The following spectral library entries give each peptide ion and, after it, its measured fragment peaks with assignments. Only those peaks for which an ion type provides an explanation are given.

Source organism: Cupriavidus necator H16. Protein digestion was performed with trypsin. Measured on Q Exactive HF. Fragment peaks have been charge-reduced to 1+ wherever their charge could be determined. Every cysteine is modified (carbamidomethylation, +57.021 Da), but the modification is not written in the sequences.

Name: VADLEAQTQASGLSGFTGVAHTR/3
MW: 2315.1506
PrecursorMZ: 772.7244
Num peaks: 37
101.071 22 imm(Q)
120.081 39 imm(F)
143.118 62 a2
171.113 49 b2
175.119 20 y1
187.072 6 internal AD
200.103 19 internal AQ
201.123 36 internal LS
212.103 8 internal QT-H2O
215.139 9 internal LE-CO
229.118 20 internal DL
230.113 26 internal QT
243.134 18 internal LE
276.166 13 y2
283.141 6 internal AQT-H2O
286.139 100 b3
300.155 11 internal ADL
301.150 13 internal AQT
358.160 18 internal DLE
371.231 8 a4
399.223 14 b4
413.227 18 y3
429.201 18 internal ADLE
484.266 28 y4
528.268 7 b5
583.332 6 y5
640.356 28 y6
741.396 33 y7
888.465 15 y8
945.484 34 y9
1032.518 61 y10
1145.596 12 y11
1202.630 22 y12
1289.656 40 y13
1360.687 21 y14
1488.771 5 y15
1589.820 5 y16
Chance of being right: 99%

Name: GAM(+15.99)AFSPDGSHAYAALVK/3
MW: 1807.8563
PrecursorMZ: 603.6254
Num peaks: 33
101.072 28 a2
110.072 69 imm(H)
120.081 77 imm(F)
129.066 20 b2
129.102 55 y1-H2O
130.087 69 y1-NH3
136.076 12 imm(Y)
145.061 6 internal GS
147.113 100 y1
191.086 35 internal AM(+15.99)-CO
191.118 26 internal AF-CO
207.113 15 internal FS-CO
212.103 17 b3-CH4SO
213.087 12 internal PD
219.080 31 internal AM(+15.99)
219.112 20 internal AF
228.171 6 y2-H2O
235.108 8 internal FS
246.182 34 y2
276.101 61 b3
306.146 15 internal AFS
347.135 10 b4
357.143 6 internal SPDG
359.264 9 y3
366.147 7 internal M(+15.99)AF
430.205 6 b5-CH4SO
494.202 7 b5
508.780 12 y10^2+
565.238 8 internal PDGSHA
614.817 11 y12^2+
664.406 10 y6
735.440 8 y7
1228.638 7 y12
Chance of being right: 99%

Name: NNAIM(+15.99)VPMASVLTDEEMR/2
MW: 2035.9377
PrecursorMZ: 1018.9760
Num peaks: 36
157.135 2 internal AI-CO
158.092 2 y1-NH3
175.119 9 y1
185.130 4 internal AI
186.088 9 internal NA
212.067 9 b2-NH3
219.117 7 internal M(+15.99)V-CO
229.093 46 b2
247.112 3 internal M(+15.99)V
261.127 7 internal IM(+15.99)
283.103 6 b3-NH3
299.171 3 internal NAI
300.130 60 b3
306.159 8 y2
332.164 8 internal AIM(+15.99)
360.196 3 internal IM(+15.99)V
396.189 7 b4-NH3
413.212 13 b4
446.207 2 internal NAIM(+15.99)
543.225 6 b5-NH3
546.234 4 y4-H2O
560.254 10 b5
564.244 11 y4
595.322 3 b6-CH4SO
642.295 2 b6-NH3
679.275 2 y5
780.316 2 y6
992.461 3 y8
1079.496 8 y9
1150.534 3 y10
1281.580 3 y11
1360.629 3 y12-H2O
1378.636 100 y12
1477.703 7 y13
1560.742 7 y14-CH4SO
1624.734 9 y14
Chance of being right: 99%

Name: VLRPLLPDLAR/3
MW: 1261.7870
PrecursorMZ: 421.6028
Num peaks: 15
112.087 9 imm(R-NH3)
158.093 17 y1-NH3
175.119 67 y1
185.165 19 a2
213.161 24 b2
246.157 11 y2
359.240 86 y3
369.259 40 b3
397.208 8 internal PDLA
474.265 61 y4
551.401 59 a5
571.319 88 y5
579.398 100 b5
664.488 33 a6
692.484 20 b6
Chance of being right: 99%